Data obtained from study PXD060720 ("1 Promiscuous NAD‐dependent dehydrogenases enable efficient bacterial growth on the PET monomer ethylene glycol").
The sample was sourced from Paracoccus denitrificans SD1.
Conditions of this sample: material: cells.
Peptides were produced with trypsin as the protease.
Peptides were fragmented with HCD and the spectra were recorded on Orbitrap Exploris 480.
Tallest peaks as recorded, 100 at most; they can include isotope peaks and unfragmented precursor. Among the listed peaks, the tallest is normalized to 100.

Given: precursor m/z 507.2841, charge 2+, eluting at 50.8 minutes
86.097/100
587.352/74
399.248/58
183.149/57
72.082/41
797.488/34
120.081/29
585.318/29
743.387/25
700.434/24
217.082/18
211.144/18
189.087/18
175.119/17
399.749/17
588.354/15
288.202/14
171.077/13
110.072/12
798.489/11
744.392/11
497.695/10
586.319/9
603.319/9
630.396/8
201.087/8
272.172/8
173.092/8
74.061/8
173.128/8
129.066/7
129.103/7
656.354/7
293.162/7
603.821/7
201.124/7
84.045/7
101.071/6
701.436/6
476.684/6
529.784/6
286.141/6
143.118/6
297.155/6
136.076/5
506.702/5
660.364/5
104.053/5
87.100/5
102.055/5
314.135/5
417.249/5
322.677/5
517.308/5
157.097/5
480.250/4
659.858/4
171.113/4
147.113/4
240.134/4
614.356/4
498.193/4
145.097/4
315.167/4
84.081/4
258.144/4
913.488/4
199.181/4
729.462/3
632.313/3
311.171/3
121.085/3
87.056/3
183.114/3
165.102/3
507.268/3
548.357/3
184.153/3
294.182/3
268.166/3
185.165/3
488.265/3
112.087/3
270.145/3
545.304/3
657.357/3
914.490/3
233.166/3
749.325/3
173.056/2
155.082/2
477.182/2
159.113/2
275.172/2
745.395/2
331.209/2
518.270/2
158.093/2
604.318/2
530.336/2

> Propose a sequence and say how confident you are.
TDPIGIEIR, probability 99%

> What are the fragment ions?
y1+: 175.119
y2+: 288.202
y3+: 417.249
y5+: 587.352
y5++: 294.182
y6+: 700.434
y7+: 797.488
y7++: 399.248
b2+: 217.082
b3+: 314.135
y1-NH3+: 158.093
a1+: 74.061
a2+: 189.087
a3+: 286.141
int IG-CO: 143.118
int IG: 171.113
int PI-CO: 183.149
int PI: 211.144
int PIG: 268.166
imm. E-H2O: 84.045
imm. L/I: 86.097
imm. E: 102.055
imm. R-NH3: 112.087
imm. L/I M+1: 87.100
int PI-CO M+1: 184.153
y7++ M+1: 399.749
y5+ M+1: 588.354
y6+ M+1: 701.436
y7+ M+1: 798.489

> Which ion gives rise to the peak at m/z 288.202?
At m/z 288.202: y2+, corresponding to the last 2 residues (IR), charge 1+.

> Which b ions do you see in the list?
b2 and b3.

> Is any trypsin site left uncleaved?
No missed sites.